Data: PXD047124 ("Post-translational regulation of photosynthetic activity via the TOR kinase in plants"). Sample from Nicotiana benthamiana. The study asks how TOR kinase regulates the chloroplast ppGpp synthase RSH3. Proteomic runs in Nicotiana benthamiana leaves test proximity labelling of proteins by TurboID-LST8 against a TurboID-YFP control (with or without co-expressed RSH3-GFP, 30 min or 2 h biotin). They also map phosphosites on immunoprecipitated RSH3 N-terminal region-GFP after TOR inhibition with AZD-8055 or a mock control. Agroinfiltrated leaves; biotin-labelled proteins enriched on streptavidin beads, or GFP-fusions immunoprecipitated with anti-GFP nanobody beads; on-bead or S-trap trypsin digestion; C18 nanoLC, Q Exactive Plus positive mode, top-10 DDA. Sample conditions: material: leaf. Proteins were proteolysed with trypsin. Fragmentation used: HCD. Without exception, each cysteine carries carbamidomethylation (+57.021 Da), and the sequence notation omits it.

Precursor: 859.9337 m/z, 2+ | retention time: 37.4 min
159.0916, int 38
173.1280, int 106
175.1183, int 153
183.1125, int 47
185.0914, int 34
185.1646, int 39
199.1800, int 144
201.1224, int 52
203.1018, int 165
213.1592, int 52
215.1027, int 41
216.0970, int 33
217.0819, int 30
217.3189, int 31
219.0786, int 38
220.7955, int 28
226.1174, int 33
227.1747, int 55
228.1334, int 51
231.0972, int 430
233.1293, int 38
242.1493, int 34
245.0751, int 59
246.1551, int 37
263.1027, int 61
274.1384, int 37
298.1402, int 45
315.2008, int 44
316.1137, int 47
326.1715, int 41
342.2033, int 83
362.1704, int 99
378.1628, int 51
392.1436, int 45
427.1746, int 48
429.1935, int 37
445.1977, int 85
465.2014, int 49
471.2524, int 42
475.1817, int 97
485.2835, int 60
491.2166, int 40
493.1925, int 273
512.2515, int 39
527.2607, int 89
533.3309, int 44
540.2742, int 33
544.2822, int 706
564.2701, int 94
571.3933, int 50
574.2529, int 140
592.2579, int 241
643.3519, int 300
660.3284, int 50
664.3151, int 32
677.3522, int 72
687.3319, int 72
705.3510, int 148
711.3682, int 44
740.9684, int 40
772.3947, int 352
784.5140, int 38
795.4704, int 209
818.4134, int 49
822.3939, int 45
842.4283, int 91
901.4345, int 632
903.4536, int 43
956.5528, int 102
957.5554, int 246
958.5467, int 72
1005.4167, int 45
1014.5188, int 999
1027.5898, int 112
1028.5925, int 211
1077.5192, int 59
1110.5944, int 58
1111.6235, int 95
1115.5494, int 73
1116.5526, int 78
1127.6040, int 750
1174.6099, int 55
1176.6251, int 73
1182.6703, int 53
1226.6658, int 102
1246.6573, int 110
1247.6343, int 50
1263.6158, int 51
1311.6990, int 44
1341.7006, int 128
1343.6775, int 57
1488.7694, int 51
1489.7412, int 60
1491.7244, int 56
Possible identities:
- TEFDVIIEEVPSNAR (prob. 99%)
PTMs: none; Intensity explained: 63%; Order not shown by the fragments: T1-E2, P11-N13
Labelled peaks: y1 = 175.1183, internal PS = 185.0914, internal VI-CO = 185.1646, internal II-CO = 199.1800, a2 = 203.1018, internal VI = 213.1592, internal DV = 215.1027, internal II = 227.1747, b2 = 231.0972, y2 = 246.1551, internal FD = 263.1027, internal EVP = 326.1715, internal FDV = 362.1704, b3 = 378.1628, internal EFD = 392.1436, b4-H2O = 475.1817, b4 = 493.1925, y5-NH3 = 527.2607, y5 = 544.2822, b5-H2O = 574.2529, b5 = 592.2579, y6 = 643.3519, a6 = 677.3522, b6-H2O = 687.3319, b6 = 705.3510, y7 = 772.3947, y8 = 901.4345, y9 = 1014.5188, y10 = 1127.6040, y11 = 1226.6658, y12 = 1341.7006, y13 = 1488.7694